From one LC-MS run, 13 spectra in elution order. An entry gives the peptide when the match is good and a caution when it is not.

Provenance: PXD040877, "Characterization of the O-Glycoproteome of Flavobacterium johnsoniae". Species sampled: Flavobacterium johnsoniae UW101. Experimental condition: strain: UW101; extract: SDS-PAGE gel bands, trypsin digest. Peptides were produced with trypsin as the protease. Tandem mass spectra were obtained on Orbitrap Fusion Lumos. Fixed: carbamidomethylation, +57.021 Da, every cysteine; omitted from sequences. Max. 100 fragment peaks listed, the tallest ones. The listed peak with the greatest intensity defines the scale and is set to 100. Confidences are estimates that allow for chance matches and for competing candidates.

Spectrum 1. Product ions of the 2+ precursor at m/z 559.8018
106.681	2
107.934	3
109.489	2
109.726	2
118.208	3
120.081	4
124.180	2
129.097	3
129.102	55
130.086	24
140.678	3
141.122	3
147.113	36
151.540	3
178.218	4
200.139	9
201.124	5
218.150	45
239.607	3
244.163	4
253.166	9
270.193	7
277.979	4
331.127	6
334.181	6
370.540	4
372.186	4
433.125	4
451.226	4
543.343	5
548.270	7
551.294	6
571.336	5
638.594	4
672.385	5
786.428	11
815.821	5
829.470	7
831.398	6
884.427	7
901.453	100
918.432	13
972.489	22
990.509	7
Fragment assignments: [(147.113, "y1 +K"), (218.150, "y2 +A"), (548.270, "y5 +TND"), (270.193, "b2 +IR"), (571.336, "b4 +W[+15.9949]V"), (672.385, "b5 +T"), (786.428, "b6 +N"), (901.453, "b7 +D"), (451.226, "b7++"), (972.489, "b8 +A"), (129.102, "y1-H2O"), (130.086, "y1-NH3"), (200.139, "y2-H2O"), (201.124, "y2-NH3"), (831.398, "y7-H2O"), (253.166, "b2-NH3"), (884.427, "b7-NH3"), (543.343, "a4"), (551.294, "precursor-NH3++"), (331.127, "internal-TND")]
Interpretation: IRW[+15.9949]VTNDAK, 75%

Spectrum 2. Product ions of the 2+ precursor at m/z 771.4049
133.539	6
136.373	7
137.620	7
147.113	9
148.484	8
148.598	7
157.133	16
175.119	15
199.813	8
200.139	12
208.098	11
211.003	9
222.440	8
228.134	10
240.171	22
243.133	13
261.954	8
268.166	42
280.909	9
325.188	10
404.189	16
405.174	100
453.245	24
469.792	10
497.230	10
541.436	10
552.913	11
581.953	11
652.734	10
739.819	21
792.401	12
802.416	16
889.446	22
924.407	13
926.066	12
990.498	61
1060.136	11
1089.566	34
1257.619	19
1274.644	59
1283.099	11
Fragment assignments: [(175.119, "y1 +R"), (802.416, "y8"), (889.446, "y9 +S"), (990.498, "y10 +T"), (1089.566, "y11 +V"), (1274.644, "y13 +GQ"), (268.166, "b2 +[+26.0157]-IQ"), (325.188, "b3 +G"), (453.245, "b4 +Q"), (1257.619, "y13-NH3"), (240.171, "a2"), (200.139, "internal-QV-CO"), (228.134, "internal-QV")]
Interpretation: [+26.0157]-IQGQVTSGANSVAQR, 80%

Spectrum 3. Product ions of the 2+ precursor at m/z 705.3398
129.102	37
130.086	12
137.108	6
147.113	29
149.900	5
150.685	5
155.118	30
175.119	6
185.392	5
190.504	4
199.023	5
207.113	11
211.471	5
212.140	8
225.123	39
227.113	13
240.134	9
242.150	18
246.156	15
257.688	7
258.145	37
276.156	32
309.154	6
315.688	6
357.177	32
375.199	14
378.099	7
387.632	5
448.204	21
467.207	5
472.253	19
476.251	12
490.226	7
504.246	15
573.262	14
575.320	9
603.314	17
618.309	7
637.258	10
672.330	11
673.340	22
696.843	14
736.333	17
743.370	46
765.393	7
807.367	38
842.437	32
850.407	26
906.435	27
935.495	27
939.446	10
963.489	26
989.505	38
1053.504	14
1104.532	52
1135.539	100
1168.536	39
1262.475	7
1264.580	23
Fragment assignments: [(175.119, "y1 +R"), (246.156, "y2 +A"), (375.199, "y3 +E"), (490.226, "y4 +D"), (637.258, "y5 +M[+15.9949]"), (736.333, "y6 +V"), (807.367, "y7 +A"), (906.435, "y8 +V"), (1053.504, "y9 +F"), (1168.536, "y10 +D"), (242.150, "b2 +[+26.0157]-SK"), (357.177, "b3 +D"), (504.246, "b4 +F"), (603.314, "b5 +V"), (573.262, "y5-CH4SO"), (672.330, "y6-CH4SO"), (743.370, "y7-CH4SO"), (842.437, "y8-CH4SO"), (989.505, "y9-CH4SO"), (1104.532, "y10-CH4SO"), (225.123, "b2-NH3"), (476.251, "a4"), (575.320, "a5"), (673.340, "precursor-CH4SO++")]
Interpretation: [+26.0157]-SKDFVAVM[+15.9949]DEAR, 75%

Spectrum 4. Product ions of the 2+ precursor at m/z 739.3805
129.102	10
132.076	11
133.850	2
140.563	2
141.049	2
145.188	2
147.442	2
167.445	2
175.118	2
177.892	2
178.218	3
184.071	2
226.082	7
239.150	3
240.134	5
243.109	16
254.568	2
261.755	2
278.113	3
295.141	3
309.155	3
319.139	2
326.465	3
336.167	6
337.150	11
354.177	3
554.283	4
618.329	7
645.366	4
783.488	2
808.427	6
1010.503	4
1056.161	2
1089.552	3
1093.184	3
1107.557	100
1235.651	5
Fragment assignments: [(175.118, "y1 +R"), (645.366, "y6"), (808.427, "y7 +Y"), (1010.503, "y8 +W[+15.9949]"), (1107.557, "y9 +P"), (554.283, "y9++"), (1235.651, "y10 +K"), (618.329, "y10++"), (243.109, "b2 +NQ"), (1089.552, "y9-H2O"), (226.082, "b2-NH3"), (354.177, "b3-NH3")]
Interpretation: NQKPW[+15.9949]YVNIGSR, 75%

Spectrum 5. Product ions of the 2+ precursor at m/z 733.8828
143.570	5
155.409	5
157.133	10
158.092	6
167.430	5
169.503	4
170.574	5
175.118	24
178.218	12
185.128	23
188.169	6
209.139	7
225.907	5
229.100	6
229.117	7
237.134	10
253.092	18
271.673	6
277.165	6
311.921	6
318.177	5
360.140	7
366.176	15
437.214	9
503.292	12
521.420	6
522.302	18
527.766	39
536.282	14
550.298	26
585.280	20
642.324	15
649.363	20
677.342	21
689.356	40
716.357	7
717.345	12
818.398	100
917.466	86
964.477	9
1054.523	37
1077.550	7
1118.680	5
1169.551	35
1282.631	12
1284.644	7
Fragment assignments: [(175.118, "y1 +R"), (503.292, "y4 +LTN"), (689.356, "y6 +GE"), (818.398, "y7 +E"), (917.466, "y8 +V"), (1054.523, "y9 +H"), (527.766, "y9++"), (1169.551, "y10 +D"), (585.280, "y10++"), (1282.631, "y11 +I"), (677.342, "y12++ +A"), (185.128, "b2 +IA"), (550.298, "b5 +IDH"), (649.363, "b6 +V"), (964.477, "b9 +EGE"), (1077.550, "b10 +L"), (158.092, "y1-NH3"), (157.133, "a2"), (522.302, "a5"), (209.139, "internal-HV-CO"), (229.117, "internal-ID"), (237.134, "internal-HV"), (253.092, "internal-DH"), (366.176, "internal-IDH"), (437.214, "internal-AIDH")]
Interpretation: IAIDHVEGELTNR, 99%

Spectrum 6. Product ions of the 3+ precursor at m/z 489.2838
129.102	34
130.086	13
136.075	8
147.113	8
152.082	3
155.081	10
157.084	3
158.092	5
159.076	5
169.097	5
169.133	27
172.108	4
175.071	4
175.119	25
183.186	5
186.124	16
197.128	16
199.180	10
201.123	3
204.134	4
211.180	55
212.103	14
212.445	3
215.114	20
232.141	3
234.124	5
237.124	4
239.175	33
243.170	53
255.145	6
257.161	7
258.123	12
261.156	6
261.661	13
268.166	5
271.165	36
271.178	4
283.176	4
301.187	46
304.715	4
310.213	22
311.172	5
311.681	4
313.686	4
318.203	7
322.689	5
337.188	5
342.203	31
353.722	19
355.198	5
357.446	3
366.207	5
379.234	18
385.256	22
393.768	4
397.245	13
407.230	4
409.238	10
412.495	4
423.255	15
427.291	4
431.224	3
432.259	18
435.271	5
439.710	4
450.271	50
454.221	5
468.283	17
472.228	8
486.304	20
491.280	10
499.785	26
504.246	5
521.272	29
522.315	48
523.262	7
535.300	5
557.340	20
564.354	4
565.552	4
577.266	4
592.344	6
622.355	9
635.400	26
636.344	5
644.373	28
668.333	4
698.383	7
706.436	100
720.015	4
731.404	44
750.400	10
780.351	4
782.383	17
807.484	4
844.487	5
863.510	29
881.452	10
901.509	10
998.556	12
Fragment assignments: [(147.113, "y1 +K"), (204.134, "y2 +G"), (301.187, "y3 +P"), (486.304, "y5 +GK"), (557.340, "y6 +A"), (644.373, "y7 +S"), (322.689, "y7++"), (731.404, "y8 +S"), (366.207, "y8++"), (844.487, "y9 +L"), (901.509, "y10 +G"), (998.556, "y11 +P"), (499.785, "y11++"), (535.300, "y12++ +A"), (239.175, "b2 +[+26.0157]-IV"), (310.213, "b3 +A"), (397.245, "b4 +S"), (468.283, "b5 +A"), (622.355, "b7 +PG"), (129.102, "y1-H2O"), (130.086, "y1-NH3"), (186.124, "y2-H2O"), (283.176, "y3-H2O"), (313.686, "y7-H2O++"), (379.234, "b4-H2O"), (450.271, "b5-H2O"), (211.180, "a2"), (257.161, "internal-AGK"), (268.166, "internal-PGL"), (355.198, "internal-PGLS")]
Interpretation: [+26.0157]-IVASAPGLSSAGKPGK, 90%

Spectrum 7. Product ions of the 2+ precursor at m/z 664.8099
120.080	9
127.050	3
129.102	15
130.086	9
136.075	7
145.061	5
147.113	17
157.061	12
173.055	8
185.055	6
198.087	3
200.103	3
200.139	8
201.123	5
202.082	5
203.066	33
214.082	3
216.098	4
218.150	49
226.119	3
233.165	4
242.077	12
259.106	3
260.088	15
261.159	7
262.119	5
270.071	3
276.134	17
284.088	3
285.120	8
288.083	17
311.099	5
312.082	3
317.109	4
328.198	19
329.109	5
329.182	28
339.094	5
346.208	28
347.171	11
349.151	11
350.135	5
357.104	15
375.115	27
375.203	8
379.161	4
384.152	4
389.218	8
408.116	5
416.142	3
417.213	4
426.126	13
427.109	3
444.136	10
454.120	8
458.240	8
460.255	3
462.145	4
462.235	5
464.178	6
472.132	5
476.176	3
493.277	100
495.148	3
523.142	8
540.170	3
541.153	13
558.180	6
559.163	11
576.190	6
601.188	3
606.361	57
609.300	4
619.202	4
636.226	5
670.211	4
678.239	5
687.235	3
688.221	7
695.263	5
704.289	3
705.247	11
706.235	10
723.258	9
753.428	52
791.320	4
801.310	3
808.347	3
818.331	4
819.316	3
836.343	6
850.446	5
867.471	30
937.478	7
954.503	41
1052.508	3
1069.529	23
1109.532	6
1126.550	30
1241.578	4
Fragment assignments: [(147.113, "y1 +K"), (218.150, "y2 +A"), (346.208, "y3 +Q"), (493.277, "y4 +F"), (606.361, "y5 +I"), (753.428, "y6 +F"), (867.471, "y7 +N"), (954.503, "y8 +S"), (1069.529, "y9 +D"), (1126.550, "y10 +G"), (1241.578, "y11 +N[+0.9840]"), (203.066, "b2 +SN[+0.9840]"), (260.088, "b3 +G"), (375.115, "b4 +D"), (462.145, "b5 +S"), (576.190, "b6 +N"), (723.258, "b7 +F"), (836.343, "b8 +I"), (129.102, "y1-H2O"), (130.086, "y1-NH3"), (200.139, "y2-H2O"), (201.123, "y2-NH3"), (328.198, "y3-H2O"), (329.182, "y3-NH3"), (850.446, "y7-NH3"), (937.478, "y8-NH3"), (1052.508, "y9-NH3"), (1109.532, "y10-NH3"), (185.055, "b2-H2O"), (242.077, "b3-H2O"), (357.104, "b4-H2O"), (444.136, "b5-H2O"), (558.180, "b6-H2O"), (559.163, "b6-NH3"), (705.247, "b7-H2O"), (706.235, "b7-NH3"), (818.331, "b8-H2O"), (819.316, "b8-NH3"), (695.263, "a7"), (808.347, "a8"), (145.061, "internal-N[+0.9840]G-CO"), (173.055, "internal-N[+0.9840]G"), (200.103, "internal-QA"), (202.082, "internal-SN"), (233.165, "internal-FI-CO"), (261.159, "internal-FI"), (262.119, "internal-NF"), (276.134, "internal-FQ"), (288.083, "internal-N[+0.9840]GD"), (317.109, "internal-DSN"), (347.171, "internal-FQA"), (349.151, "internal-SNF"), (375.203, "internal-NFI"), (389.218, "internal-IFQ"), (460.255, "internal-IFQA"), (462.235, "internal-SNFI"), (464.178, "internal-DSNF"), (120.080, "immonium F")]
Interpretation: SN[+0.9840]GDSNFIFQAK, 99%

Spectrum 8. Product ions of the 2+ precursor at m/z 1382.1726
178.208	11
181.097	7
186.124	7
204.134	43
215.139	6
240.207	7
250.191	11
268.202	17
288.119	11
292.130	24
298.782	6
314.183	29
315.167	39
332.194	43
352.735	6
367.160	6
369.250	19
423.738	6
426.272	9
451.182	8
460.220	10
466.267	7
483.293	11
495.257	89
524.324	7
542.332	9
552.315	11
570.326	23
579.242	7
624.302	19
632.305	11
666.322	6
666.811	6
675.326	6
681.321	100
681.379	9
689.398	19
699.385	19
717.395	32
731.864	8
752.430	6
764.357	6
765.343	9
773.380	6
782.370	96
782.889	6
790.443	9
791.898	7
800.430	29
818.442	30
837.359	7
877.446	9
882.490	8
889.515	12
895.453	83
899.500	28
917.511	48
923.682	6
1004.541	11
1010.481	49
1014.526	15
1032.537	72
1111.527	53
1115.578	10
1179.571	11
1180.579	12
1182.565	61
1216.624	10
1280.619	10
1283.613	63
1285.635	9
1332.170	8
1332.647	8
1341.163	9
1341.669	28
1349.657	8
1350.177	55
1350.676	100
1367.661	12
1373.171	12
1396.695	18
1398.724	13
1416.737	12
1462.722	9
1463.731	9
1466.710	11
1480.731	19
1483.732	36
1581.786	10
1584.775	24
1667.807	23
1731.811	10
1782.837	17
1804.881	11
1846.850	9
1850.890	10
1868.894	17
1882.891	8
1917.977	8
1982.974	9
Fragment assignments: [(204.134, "y2 +GK"), (332.194, "y3 +Q"), (495.257, "y4 +Y"), (624.302, "y5 +E"), (681.321, "y6 +G"), (782.370, "y7 +T"), (895.453, "y8 +L"), (1010.481, "y9 +D"), (1111.527, "y10 +T"), (1182.565, "y11 +A"), (1283.613, "y12 +T"), (1396.695, "y13 +L"), (1483.732, "y14 +S"), (1584.775, "y15 +T"), (1731.811, "y16 +M[+15.9949]"), (1846.850, "y17 +D"), (268.202, "b2 +[+26.0157]-KL"), (369.250, "b3 +T"), (426.272, "b4 +G"), (483.293, "b5 +G"), (570.326, "b6 +S"), (717.395, "b7 +F"), (818.442, "b8 +T"), (917.511, "b9 +V"), (1032.537, "b10 +D"), (1179.571, "b11 +M[+15.9949]"), (1280.619, "b12 +T"), (1367.661, "b13 +S"), (1480.731, "b14 +L"), (1581.786, "b15 +T"), (877.446, "b17++ +AT"), (1868.894, "b18 +D"), (186.124, "y2-H2O"), (314.183, "y3-H2O"), (315.167, "y3-NH3"), (764.357, "y7-H2O"), (765.343, "y7-NH3"), (1466.710, "y14-NH3"), (1667.807, "y16-CH4SO"), (1782.837, "y17-CH4SO"), (250.191, "b2-H2O"), (466.267, "b5-NH3"), (552.315, "b6-H2O"), (699.385, "b7-H2O"), (800.430, "b8-H2O"), (899.500, "b9-H2O"), (1014.526, "b10-H2O"), (1115.578, "b11-CH4SO"), (1216.624, "b12-CH4SO"), (675.326, "b13-H2O++"), (1416.737, "b14-CH4SO"), (1462.722, "b14-H2O"), (731.864, "b14-H2O++"), (782.889, "b15-NH3++"), (1850.890, "b18-H2O"), (1917.977, "b19-CH4SO"), (240.207, "a2"), (542.332, "a6"), (689.398, "a7"), (790.443, "a8"), (889.515, "a9"), (1004.541, "a10"), (1350.177, "precursor-CH4SO++"), (1373.171, "precursor-H2O++"), (215.139, "internal-LT"), (288.119, "internal-ATD"), (292.130, "internal-YQ"), (451.182, "internal-TGEY"), (1180.579, "b11 iso1"), (1350.676, "precursor-CH4SO++ iso1"), (1463.731, "b14-H2O iso1")]
Interpretation: [+26.0157]-KLTGGSFTVDM[+15.9949]TSLTATDLTGEYQGK, 90%

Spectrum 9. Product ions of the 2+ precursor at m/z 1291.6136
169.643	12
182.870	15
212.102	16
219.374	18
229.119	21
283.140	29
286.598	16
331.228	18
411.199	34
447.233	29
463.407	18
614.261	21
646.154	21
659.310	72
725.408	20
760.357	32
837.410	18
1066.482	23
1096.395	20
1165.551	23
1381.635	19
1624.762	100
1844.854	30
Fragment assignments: [(447.233, "y4"), (659.310, "y6 +PD"), (760.357, "y7 +T"), (1066.482, "y9 +E[+14.0157]Y"), (1165.551, "y10 +V"), (1624.762, "y14"), (1844.854, "y16 +GY"), (229.119, "b2 +DL"), (212.102, "internal-PN"), (283.140, "internal-PNA"), (411.199, "internal-PNAQ")]
Interpretation: DLVPNAQGYPFSQVE[+14.0157]YTPDNTGR, 40%

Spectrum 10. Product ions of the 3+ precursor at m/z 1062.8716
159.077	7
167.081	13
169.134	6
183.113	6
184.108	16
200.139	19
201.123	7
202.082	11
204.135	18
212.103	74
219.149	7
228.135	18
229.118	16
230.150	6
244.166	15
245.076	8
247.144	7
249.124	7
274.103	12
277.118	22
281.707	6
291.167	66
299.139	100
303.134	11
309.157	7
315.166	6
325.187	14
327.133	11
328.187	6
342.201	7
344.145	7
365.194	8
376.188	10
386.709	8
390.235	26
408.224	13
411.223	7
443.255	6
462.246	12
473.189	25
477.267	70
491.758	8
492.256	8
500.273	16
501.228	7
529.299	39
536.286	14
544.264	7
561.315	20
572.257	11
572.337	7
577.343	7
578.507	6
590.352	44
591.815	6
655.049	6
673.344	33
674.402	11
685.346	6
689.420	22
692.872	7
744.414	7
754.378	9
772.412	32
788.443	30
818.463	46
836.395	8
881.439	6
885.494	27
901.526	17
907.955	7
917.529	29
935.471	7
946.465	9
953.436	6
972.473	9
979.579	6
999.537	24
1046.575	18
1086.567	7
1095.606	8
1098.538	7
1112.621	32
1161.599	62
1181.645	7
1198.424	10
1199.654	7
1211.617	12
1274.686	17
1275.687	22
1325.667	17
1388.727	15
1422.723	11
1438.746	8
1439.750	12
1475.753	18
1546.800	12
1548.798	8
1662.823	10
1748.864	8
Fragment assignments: [(204.135, "y2 +GK"), (291.167, "y3 +S"), (390.235, "y4 +V"), (477.267, "y5 +S"), (590.352, "y6 +I"), (689.420, "y7 +V"), (818.463, "y8 +E"), (917.529, "y9 +V"), (1046.575, "y10 +E"), (1161.599, "y11 +D"), (1274.686, "y12 +I"), (1388.727, "y13 +N"), (1475.753, "y14 +S"), (1546.800, "y15 +A"), (1748.864, "y17 +SN[+0.9840]"), (327.133, "b2 +YY"), (1098.538, "b9"), (1211.617, "b10 +L"), (1325.667, "b11 +N"), (1438.746, "b12 +I"), (572.337, "y6-H2O"), (299.139, "a2"), (274.103, "internal-SN[+0.9840]A"), (309.157, "internal-PNP"), (315.166, "internal-NIS"), (325.187, "internal-PVQ"), (328.187, "internal-VEV"), (342.201, "internal-EVI"), (344.145, "internal-DEV"), (365.194, "internal-VQH"), (408.224, "internal-PNPV"), (462.246, "internal-PVQH"), (473.189, "internal-DEVE"), (536.286, "internal-PNPVQ"), (561.315, "internal-PVQHV"), (673.344, "internal-PNPVQH"), (674.402, "internal-PVQHVL"), (1275.687, "y12 iso1"), (1439.750, "b12 iso1")]
Interpretation: YYPNPVQHVLNISN[+0.9840]ASNIDEVEVISVSGK, 85%

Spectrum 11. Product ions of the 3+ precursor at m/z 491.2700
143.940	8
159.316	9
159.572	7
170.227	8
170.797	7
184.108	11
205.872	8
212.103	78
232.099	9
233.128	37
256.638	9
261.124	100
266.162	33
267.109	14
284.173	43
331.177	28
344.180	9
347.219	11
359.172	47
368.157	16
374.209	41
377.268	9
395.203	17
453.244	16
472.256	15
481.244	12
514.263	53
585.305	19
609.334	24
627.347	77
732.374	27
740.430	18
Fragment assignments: [(284.173, "y2 +HK"), (514.263, "y4 +TE"), (627.347, "y5 +L"), (740.430, "y6 +L"), (261.124, "b2 +[+26.0157]-YA"), (374.209, "b3 +I"), (585.305, "b5 +PN"), (732.374, "b6 +F"), (266.162, "y2-H2O"), (395.203, "y3-H2O"), (609.334, "y5-H2O"), (233.128, "a2"), (184.108, "internal-PN-CO"), (212.103, "internal-PN"), (267.109, "internal-EH"), (344.180, "internal-LTE"), (359.172, "internal-PNF"), (368.157, "internal-TEH"), (472.256, "internal-IPNF"), (481.244, "internal-LTEH")]
Interpretation: [+26.0157]-YAIPNFLLTEHK, 90%

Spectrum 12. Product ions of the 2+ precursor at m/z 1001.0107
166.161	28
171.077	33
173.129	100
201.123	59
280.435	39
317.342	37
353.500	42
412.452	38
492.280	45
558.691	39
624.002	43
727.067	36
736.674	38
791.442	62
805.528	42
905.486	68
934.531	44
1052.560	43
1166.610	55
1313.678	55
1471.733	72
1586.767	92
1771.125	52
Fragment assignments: [(791.442, "y7"), (905.486, "y8 +N"), (1052.560, "y9 +F"), (1166.610, "y10 +N"), (1313.678, "y11 +F"), (1471.733, "y13 +GT"), (1586.767, "y14 +N[+0.9840]"), (201.123, "b2 +SI"), (173.129, "a2")]
Interpretation: SILTN[+0.9840]GTFNFNLMTTVAR, 90%

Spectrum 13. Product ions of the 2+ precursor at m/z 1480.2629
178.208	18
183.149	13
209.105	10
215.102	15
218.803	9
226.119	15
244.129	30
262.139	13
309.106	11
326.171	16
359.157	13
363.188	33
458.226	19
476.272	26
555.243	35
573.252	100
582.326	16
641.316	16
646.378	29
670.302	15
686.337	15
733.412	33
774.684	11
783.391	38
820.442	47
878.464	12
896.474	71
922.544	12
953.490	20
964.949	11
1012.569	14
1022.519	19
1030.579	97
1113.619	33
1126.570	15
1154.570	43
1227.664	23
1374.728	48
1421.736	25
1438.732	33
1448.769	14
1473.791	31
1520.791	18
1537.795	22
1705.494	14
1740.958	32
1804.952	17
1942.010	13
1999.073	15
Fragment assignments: [(262.139, "y2 +DK"), (363.188, "y3 +T"), (476.272, "y4 +L"), (646.378, "y6 +GL"), (733.412, "y7 +S"), (820.442, "y8 +S"), (1030.579, "y10 +PL"), (1438.732, "y13 +FNM[+15.9949]"), (1537.795, "y14 +V"), (1804.952, "y17 +PAV"), (215.102, "b2 +DV"), (458.226, "b4 +DK"), (573.252, "b5 +D"), (670.302, "b6 +P"), (783.391, "b7 +L"), (896.474, "b8 +L"), (953.490, "b9 +G"), (1154.570, "b11 +SN"), (1421.736, "b14 +PAV"), (1520.791, "b15 +V"), (244.129, "y2-H2O"), (1012.569, "y10-H2O"), (1113.619, "y11-CH4SO"), (1227.664, "y12-CH4SO"), (1374.728, "y13-CH4SO"), (1473.791, "y14-CH4SO"), (1740.958, "y17-CH4SO"), (555.243, "b5-H2O"), (878.464, "b8-H2O"), (1022.519, "b10-H2O"), (1126.570, "a11"), (326.171, "internal-DPL"), (359.157, "internal-DKD"), (582.326, "internal-PLLGSN")]
Interpretation: DVDKDPLLGSNPAVVFNM[+15.9949]PLSSGLLTDK picked at isotope +1, 99%